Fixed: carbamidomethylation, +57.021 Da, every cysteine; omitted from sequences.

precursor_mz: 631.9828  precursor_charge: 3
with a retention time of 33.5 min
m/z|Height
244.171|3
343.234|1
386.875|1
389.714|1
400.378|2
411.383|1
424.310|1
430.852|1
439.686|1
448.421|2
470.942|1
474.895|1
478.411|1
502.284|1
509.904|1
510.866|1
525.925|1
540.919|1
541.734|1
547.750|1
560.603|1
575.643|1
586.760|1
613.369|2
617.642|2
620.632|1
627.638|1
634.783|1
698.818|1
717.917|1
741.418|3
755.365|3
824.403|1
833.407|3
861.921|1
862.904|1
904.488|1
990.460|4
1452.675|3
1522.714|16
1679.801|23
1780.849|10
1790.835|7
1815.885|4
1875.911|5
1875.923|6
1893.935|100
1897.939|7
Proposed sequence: LTGVAAPINDYGAIQQPK with a calcium ion in place of two protons (+37.947 Da); the site is not settled [weak]
Measured neutral mass: 1892.927 Da
Matched peaks: {"y16^3": 560.60, "y5": 613.37, "y7": 741.42, "y8": 904.49, "b10": 990.46, "y13": 1452.68, "b15": 1522.71, "y16": 1679.80, "y17": 1780.85, "precursor": 1893.94}

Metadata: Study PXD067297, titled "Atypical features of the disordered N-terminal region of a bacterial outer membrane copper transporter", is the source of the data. Taxon: Caulobacter vibrioides NA1000. Cleavage enzyme: trypsin. MS used: timsTOF Pro.